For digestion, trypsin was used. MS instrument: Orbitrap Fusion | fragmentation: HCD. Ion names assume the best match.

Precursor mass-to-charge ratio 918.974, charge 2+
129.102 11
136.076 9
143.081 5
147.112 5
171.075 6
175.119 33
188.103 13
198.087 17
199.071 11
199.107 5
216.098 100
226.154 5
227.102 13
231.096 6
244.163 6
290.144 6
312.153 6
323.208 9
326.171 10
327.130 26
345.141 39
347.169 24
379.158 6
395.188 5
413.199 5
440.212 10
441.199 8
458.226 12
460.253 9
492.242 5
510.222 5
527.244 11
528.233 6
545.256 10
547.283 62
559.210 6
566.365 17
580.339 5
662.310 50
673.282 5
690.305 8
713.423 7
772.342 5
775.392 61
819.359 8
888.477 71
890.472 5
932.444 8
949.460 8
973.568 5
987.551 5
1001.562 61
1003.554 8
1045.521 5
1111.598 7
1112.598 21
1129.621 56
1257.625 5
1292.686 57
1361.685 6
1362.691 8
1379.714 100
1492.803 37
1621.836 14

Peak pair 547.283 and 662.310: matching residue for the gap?
The residue matching the gap of 115.027 is aspartate (D), residue mass 115.027.

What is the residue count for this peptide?
The peptide has 16 residues.

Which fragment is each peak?
Y immonium 136.076
y1 175.119
a2 188.103
b2-H2O 198.087
b2-NH3 199.071
b2 216.098
int. TE 231.096
y2 290.144
b3-H2O 327.130
b3 345.141
y3 347.169
int. SYQ 379.158
b4-H2O 440.212
b4-NH3 441.199
b4 458.226
y4 460.253
int. LSYQ 492.242
b5-H2O 527.244
b5-NH3 528.233
b5 545.256
y5 547.283
y6 662.310
b6-H2O 690.305
y7 775.392
b7-NH3 819.359
y8 888.477
b8-NH3 932.444
b8 949.460
y9 1001.562
b9-NH3 1045.521
y10-NH3 1112.598
y10 1129.621
y11 1292.686
y12-NH3 1362.691
y12 1379.714
y13 1492.803
y14 1621.836

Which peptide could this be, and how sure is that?
NTELSYQLLLDSIGDR (confidence 0.99)